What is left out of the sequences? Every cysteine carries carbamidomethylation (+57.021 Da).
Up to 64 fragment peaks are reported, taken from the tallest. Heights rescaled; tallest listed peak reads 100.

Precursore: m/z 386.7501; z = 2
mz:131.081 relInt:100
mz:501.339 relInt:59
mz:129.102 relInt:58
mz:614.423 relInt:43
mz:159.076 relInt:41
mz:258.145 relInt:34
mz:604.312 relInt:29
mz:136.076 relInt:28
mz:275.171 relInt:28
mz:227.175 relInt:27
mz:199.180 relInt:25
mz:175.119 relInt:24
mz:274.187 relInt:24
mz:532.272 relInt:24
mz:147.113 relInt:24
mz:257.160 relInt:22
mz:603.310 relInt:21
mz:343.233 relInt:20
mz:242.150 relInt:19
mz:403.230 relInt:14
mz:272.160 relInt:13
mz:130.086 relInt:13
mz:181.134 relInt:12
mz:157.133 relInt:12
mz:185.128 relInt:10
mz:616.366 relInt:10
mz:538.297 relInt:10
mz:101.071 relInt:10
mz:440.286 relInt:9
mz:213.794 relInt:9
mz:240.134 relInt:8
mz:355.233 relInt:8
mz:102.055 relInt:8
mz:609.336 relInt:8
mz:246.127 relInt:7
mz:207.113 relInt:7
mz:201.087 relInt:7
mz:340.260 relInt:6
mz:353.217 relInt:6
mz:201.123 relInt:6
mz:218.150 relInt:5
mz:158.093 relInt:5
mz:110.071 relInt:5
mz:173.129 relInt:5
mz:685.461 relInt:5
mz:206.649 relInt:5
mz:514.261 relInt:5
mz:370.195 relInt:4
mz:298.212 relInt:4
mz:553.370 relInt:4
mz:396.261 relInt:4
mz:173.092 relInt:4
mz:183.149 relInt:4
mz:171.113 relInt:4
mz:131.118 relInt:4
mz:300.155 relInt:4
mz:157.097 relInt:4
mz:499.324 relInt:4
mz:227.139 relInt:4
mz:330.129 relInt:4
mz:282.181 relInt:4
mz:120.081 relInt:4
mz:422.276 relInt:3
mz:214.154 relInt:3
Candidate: SAIILQK
Confidence: fairly confident
PTMs: none
Formula: C35H65N9O10
Monoisotopic mass: 771.4854 Da
Precursor mass error: +0.3 ppm
Explained intensity: 62%
Backbone bonds with an ion: 5 of 6
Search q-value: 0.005
Order taken from the database: none
What each peak is:
mz:131.081 relInt:100 ann:a2
mz:501.339 relInt:59 ann:y4
mz:129.102 relInt:58 ann:y1-H2O
mz:614.423 relInt:43 ann:y5
mz:159.076 relInt:41 ann:b2
mz:258.145 relInt:34 ann:y2-NH3
mz:604.312 relInt:29 ann:unassigned
mz:136.076 relInt:28 ann:unassigned
mz:275.171 relInt:28 ann:y2
mz:227.175 relInt:27 ann:int(II)
mz:199.180 relInt:25 ann:int(II-CO)
mz:175.119 relInt:24 ann:unassigned
mz:274.187 relInt:24 ann:unassigned
mz:532.272 relInt:24 ann:unassigned
mz:147.113 relInt:24 ann:y1
mz:257.160 relInt:22 ann:y2-H2O
mz:603.310 relInt:21 ann:unassigned
mz:343.233 relInt:20 ann:y6++
mz:242.150 relInt:19 ann:int(LQ)
mz:403.230 relInt:14 ann:unassigned
mz:272.160 relInt:13 ann:b3
mz:130.086 relInt:13 ann:y1-NH3
mz:181.134 relInt:12 ann:unassigned
mz:157.133 relInt:12 ann:int(AI-CO)
mz:185.128 relInt:10 ann:int(AI)
mz:616.366 relInt:10 ann:unassigned
mz:538.297 relInt:10 ann:unassigned
mz:101.071 relInt:10 ann:immonium Q
mz:440.286 relInt:9 ann:unassigned
mz:213.794 relInt:9 ann:unassigned
mz:240.134 relInt:8 ann:unassigned
mz:355.233 relInt:8 ann:int(ILQ)
mz:102.055 relInt:8 ann:unassigned
mz:609.336 relInt:8 ann:unassigned
mz:246.127 relInt:7 ann:unassigned
mz:207.113 relInt:7 ann:unassigned
mz:201.087 relInt:7 ann:unassigned
mz:340.260 relInt:6 ann:int(IIL)
mz:353.217 relInt:6 ann:unassigned
mz:201.123 relInt:6 ann:unassigned
mz:218.150 relInt:5 ann:unassigned
mz:158.093 relInt:5 ann:unassigned
mz:110.071 relInt:5 ann:unassigned
mz:173.129 relInt:5 ann:unassigned
mz:685.461 relInt:5 ann:y6
mz:206.649 relInt:5 ann:unassigned
mz:514.261 relInt:5 ann:unassigned
mz:370.195 relInt:4 ann:unassigned
mz:298.212 relInt:4 ann:int(AII)
mz:553.370 relInt:4 ann:unassigned
mz:396.261 relInt:4 ann:unassigned
mz:173.092 relInt:4 ann:unassigned
mz:183.149 relInt:4 ann:unassigned
mz:171.113 relInt:4 ann:unassigned
mz:131.118 relInt:4 ann:unassigned
mz:300.155 relInt:4 ann:unassigned
mz:157.097 relInt:4 ann:unassigned
mz:499.324 relInt:4 ann:unassigned
mz:227.139 relInt:4 ann:unassigned
mz:330.129 relInt:4 ann:unassigned
mz:282.181 relInt:4 ann:unassigned
mz:120.081 relInt:4 ann:unassigned
mz:422.276 relInt:3 ann:unassigned
mz:214.154 relInt:3 ann:int(LQ-CO)

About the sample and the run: Source organism: Xenopus laevis. Stage NF60 calvaria cleaned with collagenase/trypsin and dried, chondroitinase-treated, then extracted sequentially with 4 M guanidine (E1) and 0.5 M EDTA (E2). SP3 cleanup and trypsin digestion, reversed-phase nanoLC on UltiMate 3000 with Q Exactive HF-X, HCD. Sample conditions: material: calvaria bone (frontoparietal); time: stage NF60 (metamorphic tadpole). Enzyme: trypsin. The mass spectrometer was Q Exactive HF-X. Multiply charged fragments may be listed at their singly charged m/z, since the data were charge-deconvoluted.